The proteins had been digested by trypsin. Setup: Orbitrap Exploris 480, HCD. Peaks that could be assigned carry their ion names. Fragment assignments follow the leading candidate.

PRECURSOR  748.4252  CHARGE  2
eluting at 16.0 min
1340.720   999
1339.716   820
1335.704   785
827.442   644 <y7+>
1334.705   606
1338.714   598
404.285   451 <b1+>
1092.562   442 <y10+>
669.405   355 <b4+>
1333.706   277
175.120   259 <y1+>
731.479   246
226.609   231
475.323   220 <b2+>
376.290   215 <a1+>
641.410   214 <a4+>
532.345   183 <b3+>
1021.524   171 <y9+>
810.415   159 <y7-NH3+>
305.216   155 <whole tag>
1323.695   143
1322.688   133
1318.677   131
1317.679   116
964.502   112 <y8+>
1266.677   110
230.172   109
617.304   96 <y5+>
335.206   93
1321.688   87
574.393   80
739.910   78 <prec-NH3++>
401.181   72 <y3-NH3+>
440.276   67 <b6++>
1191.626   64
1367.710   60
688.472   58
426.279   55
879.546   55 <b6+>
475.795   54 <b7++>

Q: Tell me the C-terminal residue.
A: Arginine [R].

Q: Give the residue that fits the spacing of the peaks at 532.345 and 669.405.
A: Taking the difference yields 137.060, in agreement with histidine (H), residue mass 137.059.

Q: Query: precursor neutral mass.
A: 1494.836 Da [(m/z − 1.00728) × 2].

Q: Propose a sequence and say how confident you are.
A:
#1 (tmtpro)-VAGHPLAQNER [confident, 99%]

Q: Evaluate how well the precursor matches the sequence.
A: The theoretical m/z is 748.4187, which gives an error of +8.7 ppm.

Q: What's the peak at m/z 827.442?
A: m/z 827.442 corresponds to y7+, i.e. the last 7 residues (PLAQNER), charge 1+.

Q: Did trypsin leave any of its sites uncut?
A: The peptide contains none.